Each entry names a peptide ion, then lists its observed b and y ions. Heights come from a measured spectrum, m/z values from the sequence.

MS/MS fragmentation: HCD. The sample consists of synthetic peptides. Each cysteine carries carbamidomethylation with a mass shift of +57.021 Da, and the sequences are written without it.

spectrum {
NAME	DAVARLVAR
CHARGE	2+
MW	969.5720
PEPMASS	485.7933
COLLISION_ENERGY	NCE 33
175.119	29 = y1;
187.071	18 = b2;
246.156	3 = y2;
286.140	9 = b3;
307.708	1 = y5++;
313.685	1 = b6++;
343.227	2 = y6++;
345.224	5 = y3;
357.177	2 = b4;
392.761	3 = y7++;
428.280	100 = y8++;
458.309	12 = y4;
513.278	5 = b5;
626.362	4 = b6;
685.447	2 = y6;
725.430	9 = b7;
796.468	16 = b8
}

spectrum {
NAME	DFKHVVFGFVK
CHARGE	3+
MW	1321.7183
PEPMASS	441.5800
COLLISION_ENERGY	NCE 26
147.113	80 = y1;
197.128	10 = y3++;
246.181	13 = y2;
314.166	12 = b5++;
363.700	16 = b6++;
450.271	28 = y4;
466.771	11 = y8++;
528.257	35 = b4;
530.819	24 = y9++;
539.279	14 = b9++;
597.340	100 = y5;
627.325	35 = b5;
696.408	34 = y6
}

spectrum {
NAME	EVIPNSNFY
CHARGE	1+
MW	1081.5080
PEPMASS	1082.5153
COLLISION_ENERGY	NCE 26
182.081	1 = y1;
229.118	2 = b2;
329.150	1 = y2;
342.202	1 = b3;
439.255	1 = b4;
443.193	1 = y3;
530.225	2 = y4;
553.298	1 = b5;
640.330	2 = b6;
644.267	1 = y5;
741.320	100 = y6;
754.373	2 = b7;
854.404	11 = y7;
901.441	5 = b8
}

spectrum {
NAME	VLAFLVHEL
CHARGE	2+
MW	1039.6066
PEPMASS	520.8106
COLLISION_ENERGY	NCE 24
132.102	1 = y1;
213.160	47 = b2;
261.145	1 = y2;
284.197	15 = b3;
379.216	1 = y6++;
398.203	11 = y3;
414.734	2 = y7++;
431.265	4 = b4;
455.263	1 = b8++;
471.276	4 = y8++;
497.272	11 = y4;
544.349	3 = b5;
610.356	14 = y5;
643.418	1 = b6;
757.424	27 = y6;
780.477	1 = b7;
828.461	100 = y7;
909.519	2 = b8;
941.545	12 = y8
}